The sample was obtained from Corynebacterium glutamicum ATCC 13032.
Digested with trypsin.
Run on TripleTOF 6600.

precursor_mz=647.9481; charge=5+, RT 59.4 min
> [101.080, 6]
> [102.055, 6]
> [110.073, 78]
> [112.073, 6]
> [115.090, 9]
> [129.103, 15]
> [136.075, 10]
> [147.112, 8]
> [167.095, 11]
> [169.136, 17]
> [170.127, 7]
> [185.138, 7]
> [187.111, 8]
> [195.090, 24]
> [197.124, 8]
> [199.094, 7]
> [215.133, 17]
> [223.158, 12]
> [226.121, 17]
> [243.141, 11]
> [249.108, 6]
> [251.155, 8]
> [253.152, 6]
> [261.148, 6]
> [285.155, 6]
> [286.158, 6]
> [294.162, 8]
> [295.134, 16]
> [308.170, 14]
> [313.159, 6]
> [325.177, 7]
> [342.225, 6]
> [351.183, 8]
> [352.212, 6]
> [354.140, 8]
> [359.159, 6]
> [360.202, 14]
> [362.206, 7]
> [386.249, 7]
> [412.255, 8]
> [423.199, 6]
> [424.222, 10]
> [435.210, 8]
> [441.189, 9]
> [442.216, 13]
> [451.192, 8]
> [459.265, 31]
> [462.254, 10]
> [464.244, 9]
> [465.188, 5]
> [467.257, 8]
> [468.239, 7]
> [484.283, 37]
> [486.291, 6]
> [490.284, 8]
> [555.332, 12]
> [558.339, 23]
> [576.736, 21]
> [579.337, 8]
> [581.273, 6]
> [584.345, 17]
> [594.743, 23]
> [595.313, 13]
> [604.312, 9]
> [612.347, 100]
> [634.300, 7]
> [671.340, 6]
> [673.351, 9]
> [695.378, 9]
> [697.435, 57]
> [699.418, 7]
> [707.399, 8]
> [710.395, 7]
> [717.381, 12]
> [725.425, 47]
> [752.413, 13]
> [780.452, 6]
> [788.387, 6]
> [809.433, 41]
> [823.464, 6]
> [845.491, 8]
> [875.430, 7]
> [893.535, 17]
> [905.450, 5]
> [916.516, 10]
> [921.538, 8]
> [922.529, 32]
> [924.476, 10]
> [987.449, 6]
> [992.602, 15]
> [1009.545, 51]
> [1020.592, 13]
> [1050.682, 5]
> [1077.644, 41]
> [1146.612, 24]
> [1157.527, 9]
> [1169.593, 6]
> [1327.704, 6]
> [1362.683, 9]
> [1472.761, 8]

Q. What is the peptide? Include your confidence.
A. {"RIVDAGIPVVGHIGYTPQSEHSLGGHVVQGR": 0.99}

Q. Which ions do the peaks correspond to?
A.
102.06 imm. E
110.07 imm. H
136.08 imm. Y
285.16 int VQG
308.17 int GHI
354.14 int SEH
360.20 y3
459.27 y4
467.26 b4-NH3
484.28 b4
555.33 b5
558.34 y5
595.31 b6-NH3
612.35 b6
697.44 a7
725.43 b7
752.41 y7
809.43 y8
921.54 b9
922.53 y9
1009.55 y10
1077.64 b11
1146.61 y11
1362.68 y13
1472.76 y14-H2O

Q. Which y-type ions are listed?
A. y3, y4, y5, y7, y8, y9, y10, y11 and y13.